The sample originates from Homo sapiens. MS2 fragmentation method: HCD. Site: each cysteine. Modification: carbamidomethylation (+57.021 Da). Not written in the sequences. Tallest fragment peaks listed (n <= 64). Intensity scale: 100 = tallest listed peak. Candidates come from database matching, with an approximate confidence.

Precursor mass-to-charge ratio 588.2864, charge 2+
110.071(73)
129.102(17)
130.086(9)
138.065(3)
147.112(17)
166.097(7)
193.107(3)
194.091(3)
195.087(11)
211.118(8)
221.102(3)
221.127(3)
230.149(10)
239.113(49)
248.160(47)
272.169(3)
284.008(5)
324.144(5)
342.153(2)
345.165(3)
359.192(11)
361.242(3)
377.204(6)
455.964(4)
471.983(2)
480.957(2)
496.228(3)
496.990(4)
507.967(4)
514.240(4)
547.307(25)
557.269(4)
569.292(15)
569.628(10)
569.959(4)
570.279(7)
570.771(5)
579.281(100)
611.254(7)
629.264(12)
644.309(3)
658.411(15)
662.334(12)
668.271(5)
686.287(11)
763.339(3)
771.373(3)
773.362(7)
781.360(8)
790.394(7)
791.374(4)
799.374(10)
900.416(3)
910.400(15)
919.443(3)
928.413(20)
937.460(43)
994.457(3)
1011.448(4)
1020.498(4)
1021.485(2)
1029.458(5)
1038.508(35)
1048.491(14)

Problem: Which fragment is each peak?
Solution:
110.071,imm. H
129.102,y1-H2O
130.086,y1-NH3
147.112,y1
211.118,a2
221.102,b2-H2O
230.149,y2-H2O
239.113,b2
248.160,y2
359.192,y3-H2O
377.204,y3
496.228,b4-H2O
514.240,b4
547.307,y5
579.281,p-H2O++
611.254,b5-H2O
629.264,b5
662.334,y6
668.271,b6-H2O
686.287,b6
771.373,a7
773.362,y7-NH3
781.360,b7-H2O
790.394,y7
799.374,b7
900.416,a8
910.400,b8-H2O
919.443,y8-H2O
928.413,b8
937.460,y8
1011.448,b9-H2O
1020.498,y9-H2O
1021.485,y9-NH3
1029.458,b9
1038.508,y9

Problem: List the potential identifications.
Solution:
#1 HTFQDGLETK (high)

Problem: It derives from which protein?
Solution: UNC5C-like protein (UNC5CL, Q8IV45), residues 369 to 378.

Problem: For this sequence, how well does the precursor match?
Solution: By calculation the m/z is 588.2882, which means an error of -3.1 ppm.